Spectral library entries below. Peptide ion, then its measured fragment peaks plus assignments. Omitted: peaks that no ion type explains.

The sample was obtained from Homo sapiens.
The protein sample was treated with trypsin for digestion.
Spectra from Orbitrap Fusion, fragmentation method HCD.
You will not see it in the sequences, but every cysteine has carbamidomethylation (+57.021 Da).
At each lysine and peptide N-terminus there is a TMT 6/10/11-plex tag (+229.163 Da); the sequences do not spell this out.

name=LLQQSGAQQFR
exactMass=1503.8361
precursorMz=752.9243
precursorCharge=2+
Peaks
120.080|118 "imm. F"
158.092|85 "y1-17"
175.118|356 "y1"
230.169|999 "intact tag"
257.124|67 "int(QQ)"
305.160|83 "y2-17"
315.258|266 "a1"
322.185|39 "y2"
343.253|525 "b1"
344.157|37 "int(QQS)"
428.342|54 "a2"
433.221|39 "y3-17"
456.335|209 "b2"
584.398|215 "b3"
706.356|74 "y6"
712.451|132 "b4"
743.922|40 "prec-18^2+"
744.411|69 "prec-17^2+"
776.368|42 "y7-17"
793.394|147 "y7"
799.485|80 "b5"
856.505|131 "b6"
899.551|59 "a7"
904.436|50 "y8-17"
921.447|131 "y8"
927.545|168 "b7"
1032.491|59 "y9-17"
1049.512|222 "y9"
1055.598|100 "b8"
1145.573|41 "y10-17"
1162.590|342 "y10"
1183.660|59 "b9"
Confidence: 0.99